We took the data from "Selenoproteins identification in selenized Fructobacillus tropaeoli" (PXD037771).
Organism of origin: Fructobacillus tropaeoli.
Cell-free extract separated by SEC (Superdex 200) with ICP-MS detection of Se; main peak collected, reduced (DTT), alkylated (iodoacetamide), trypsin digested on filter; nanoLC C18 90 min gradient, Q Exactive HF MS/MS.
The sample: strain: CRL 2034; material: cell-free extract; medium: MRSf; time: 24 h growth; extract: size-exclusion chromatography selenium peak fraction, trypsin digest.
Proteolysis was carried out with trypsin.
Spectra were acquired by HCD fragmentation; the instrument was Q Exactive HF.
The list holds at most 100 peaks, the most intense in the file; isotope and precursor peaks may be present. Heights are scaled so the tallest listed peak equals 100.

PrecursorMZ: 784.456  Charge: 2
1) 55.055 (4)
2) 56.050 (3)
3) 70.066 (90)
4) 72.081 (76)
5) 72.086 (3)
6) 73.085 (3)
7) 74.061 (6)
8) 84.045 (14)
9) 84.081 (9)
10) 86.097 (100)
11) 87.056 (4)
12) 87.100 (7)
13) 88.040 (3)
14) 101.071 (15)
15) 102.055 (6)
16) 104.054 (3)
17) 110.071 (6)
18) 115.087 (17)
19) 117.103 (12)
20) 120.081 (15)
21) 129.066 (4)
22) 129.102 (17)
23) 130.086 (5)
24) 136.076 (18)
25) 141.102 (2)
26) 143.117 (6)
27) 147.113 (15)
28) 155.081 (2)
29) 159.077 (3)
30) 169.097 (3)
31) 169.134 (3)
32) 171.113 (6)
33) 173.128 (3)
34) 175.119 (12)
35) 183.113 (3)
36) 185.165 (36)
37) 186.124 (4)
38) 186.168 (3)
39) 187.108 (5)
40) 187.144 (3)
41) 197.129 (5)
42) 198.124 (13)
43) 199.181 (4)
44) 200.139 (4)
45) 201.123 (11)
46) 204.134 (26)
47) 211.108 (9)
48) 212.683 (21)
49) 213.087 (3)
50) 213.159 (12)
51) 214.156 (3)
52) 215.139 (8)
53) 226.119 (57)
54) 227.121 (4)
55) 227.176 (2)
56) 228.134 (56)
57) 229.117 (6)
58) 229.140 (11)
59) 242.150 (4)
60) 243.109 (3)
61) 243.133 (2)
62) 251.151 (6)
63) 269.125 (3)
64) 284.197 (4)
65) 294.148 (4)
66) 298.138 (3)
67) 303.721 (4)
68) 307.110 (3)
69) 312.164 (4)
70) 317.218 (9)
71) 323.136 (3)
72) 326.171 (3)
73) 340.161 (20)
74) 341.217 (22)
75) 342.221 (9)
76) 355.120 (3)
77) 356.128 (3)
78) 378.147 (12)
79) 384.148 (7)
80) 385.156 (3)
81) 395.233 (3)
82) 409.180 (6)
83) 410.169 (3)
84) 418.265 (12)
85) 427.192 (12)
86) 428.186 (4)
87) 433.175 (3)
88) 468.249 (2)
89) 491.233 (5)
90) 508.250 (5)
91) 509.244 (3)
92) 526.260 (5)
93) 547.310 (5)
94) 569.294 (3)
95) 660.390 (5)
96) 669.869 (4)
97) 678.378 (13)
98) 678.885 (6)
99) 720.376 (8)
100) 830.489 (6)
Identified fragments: 147.113: y_1+; 204.134: y_2+; 317.218: y_3+; 418.265: y_4+; 547.310: y_5+; 660.390: y_6+; 830.489: y_8+; 678.378: y_13++; 213.159: b_2+; 129.102: y_1-H2O+; 130.086: y_1-NH3+; 186.124: y_2-H2O+; 187.108: y_2-NH3+; 669.869: y_13-NH3++; 185.165: a_2+; 143.117: internal-GL-CO; 169.134: internal-VP-CO; 171.113: internal-GL; 187.144: internal-TL-CO; 197.129: internal-VP; 198.124: internal-PQ-CO; 199.181: internal-LL-CO; 215.139: internal-TL; 226.119: internal-PQ; 227.176: internal-LL; 243.109: internal-QN; 243.133: internal-LE; 284.197: internal-GLL; 340.161: internal-PQN; 427.192: internal-PQNS; 526.260: internal-PQNSV; 70.066: Imm-P; 72.081: Imm-V; 74.061: Imm-T; 84.045: Imm-E-H2O; 84.081: Imm-K-NH3; 86.097: Imm-L/I; 87.056: Imm-N; 101.071: Imm-Q; 102.055: Imm-E; 73.085: Imm-V M+1; 87.100: Imm-L/I M+1; 186.168: a_2+ M+1; 227.121: internal-PQ M+1; 678.885: y_13++ M+1
Assignment: IVPQNSVGLLETLGK
Conf.: 99%
Formula: C70H122N18O22; Theoretical neutral mass: 1566.8981 Da; Matched intensity: 64%; Bonds covered: 8 of 14; Precursor neutral mass: 1566.897 Da; Stretches of unproven order: I1-V2, P3-V7, G8-L9